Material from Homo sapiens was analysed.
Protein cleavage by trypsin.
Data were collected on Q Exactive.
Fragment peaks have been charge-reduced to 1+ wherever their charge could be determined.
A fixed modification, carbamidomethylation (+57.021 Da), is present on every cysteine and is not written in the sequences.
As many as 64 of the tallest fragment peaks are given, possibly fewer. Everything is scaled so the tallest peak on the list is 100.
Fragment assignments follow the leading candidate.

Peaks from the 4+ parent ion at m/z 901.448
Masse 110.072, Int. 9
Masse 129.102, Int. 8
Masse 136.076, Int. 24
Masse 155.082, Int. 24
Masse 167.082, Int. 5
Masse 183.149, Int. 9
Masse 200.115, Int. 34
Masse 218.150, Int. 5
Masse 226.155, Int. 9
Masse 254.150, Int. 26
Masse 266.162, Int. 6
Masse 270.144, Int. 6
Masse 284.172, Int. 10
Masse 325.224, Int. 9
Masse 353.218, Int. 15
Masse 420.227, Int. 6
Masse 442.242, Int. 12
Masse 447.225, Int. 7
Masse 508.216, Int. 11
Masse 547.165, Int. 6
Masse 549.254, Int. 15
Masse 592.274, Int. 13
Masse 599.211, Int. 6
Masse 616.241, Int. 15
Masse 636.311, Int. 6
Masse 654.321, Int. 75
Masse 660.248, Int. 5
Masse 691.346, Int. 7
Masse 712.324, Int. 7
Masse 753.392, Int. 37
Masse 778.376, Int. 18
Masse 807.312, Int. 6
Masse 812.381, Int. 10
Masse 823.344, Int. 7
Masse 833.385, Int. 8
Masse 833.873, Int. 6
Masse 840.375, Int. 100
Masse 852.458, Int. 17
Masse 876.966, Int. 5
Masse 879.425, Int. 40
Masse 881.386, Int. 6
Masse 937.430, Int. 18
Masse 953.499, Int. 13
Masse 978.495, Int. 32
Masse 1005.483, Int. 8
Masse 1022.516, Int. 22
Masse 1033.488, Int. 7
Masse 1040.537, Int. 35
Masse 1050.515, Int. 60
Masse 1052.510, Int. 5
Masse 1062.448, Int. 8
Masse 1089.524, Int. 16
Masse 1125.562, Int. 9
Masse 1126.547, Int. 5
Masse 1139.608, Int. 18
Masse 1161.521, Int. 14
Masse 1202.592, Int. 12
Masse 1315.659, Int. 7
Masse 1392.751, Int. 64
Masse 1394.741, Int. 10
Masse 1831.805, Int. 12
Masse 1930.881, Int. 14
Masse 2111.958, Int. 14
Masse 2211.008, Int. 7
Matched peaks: 284.172: y2 +HK | 442.242: y4 +SA | 654.321: y6 +PD | 753.392: y7 +V | 852.458: y8 +V | 953.499: y9 +T | 1040.537: y10 +S | 1139.608: y11 +V | 1392.751: y14 +PGV | 200.115: b1 +[+43.0058]-R | 549.254: b4 +PHD | 712.324: b5 +Y | 840.375: b6 +Q | 937.430: b7 +P | 1050.515: b8 +L | 2111.958: b18 | 129.102: y1-H2O | 266.162: y2-H2O | 636.311: y6-H2O | 823.344: b6-NH3 | 1033.488: b8-NH3 | 1831.805: b16-H2O | 1930.881: b17-H2O | 812.381: a6 | 1022.516: a8 | 155.082: PG internal | 254.150: VPG internal | 353.218: VPGV internal | 447.225: PSVY internal | 508.216: PDSAH internal | 616.241: PGMSEN internal | 110.072: imm(H) | 136.076: imm(Y)
Matches: {"[+43.0058]-RPHDYQPLPGMSENPSVYVPGVVSTVVPDSAHK": "good"}
Modified residues: carbamylation on the N-terminus; Chemical formula: C159H244N44O50S; Calculated monoisotopic mass: 3601.7624 Da; Bonds covered: 16 of 32; Species: Homo sapiens; Neutral mass: 3601.763 Da